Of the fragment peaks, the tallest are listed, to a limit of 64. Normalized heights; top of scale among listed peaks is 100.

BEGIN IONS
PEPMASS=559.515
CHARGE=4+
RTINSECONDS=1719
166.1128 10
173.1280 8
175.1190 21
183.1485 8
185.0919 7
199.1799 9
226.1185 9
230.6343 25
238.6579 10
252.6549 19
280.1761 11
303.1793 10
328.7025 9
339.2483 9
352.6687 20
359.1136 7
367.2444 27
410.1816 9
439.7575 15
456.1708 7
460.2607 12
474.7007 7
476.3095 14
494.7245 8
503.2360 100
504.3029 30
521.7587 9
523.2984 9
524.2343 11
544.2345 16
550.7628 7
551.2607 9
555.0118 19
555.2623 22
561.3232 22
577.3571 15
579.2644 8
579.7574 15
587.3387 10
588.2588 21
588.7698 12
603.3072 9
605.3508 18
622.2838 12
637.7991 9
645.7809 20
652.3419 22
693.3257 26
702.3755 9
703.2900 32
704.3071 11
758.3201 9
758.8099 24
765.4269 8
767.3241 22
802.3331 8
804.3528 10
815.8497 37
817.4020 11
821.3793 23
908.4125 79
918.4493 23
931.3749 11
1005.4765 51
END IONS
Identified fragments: 166.11 [y2 2+], 175.12 [y1], 226.12 [internal PQ], 230.63 [y3 2+], 252.65 [b4 2+], 303.18 [b5 2+], 339.25 [a3], 352.67 [y5 2+], 367.24 [b3], 410.18 [y6 2+], 456.17 [internal PQDD], 460.26 [y3], 474.70 [y7 2+], 476.31 [a4], 504.30 [b4], 521.76 [b9-H2O 2+], 524.23 [y8 2+], 544.23 [y13 3+], 555.01 [precursor-H2O 4+], 555.26 [precursor-NH3 4+], 577.36 [a5], 579.26 [y9-H2O 2+], 579.76 [y9-NH3 2+], 587.34 [b5-H2O], 588.26 [y9 2+], 605.35 [b5], 645.78 [y10 2+], 703.29 [y11 2+], 758.32 [y12-H2O 2+], 758.81 [y12-NH3 2+], 767.32 [y12 2+], 802.33 [y6-NH3], 815.85 [y13 2+], 931.37 [y7-NH3]
Best match: RPIHTPQDDQVEDEDERR
Confidence: very strong, 99%
Mods: none; Calculated monoisotopic mass: 2234.0312 Da; Bond coverage: 14 of 17; Precursor neutral mass: 2234.031 Da; Residues the ladder does not order: R1-I3, E14-D15

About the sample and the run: The analysed material came from Mytilus edulis. Sample details: material: digestive gland mitochondria; extract: phosphoprotein enrichment; treatment: hypoxia-reoxygenation (10 min anoxia, 15 min reoxygenation). Proteolysis: trypsin. Tandem mass spectra were obtained on Q Exactive.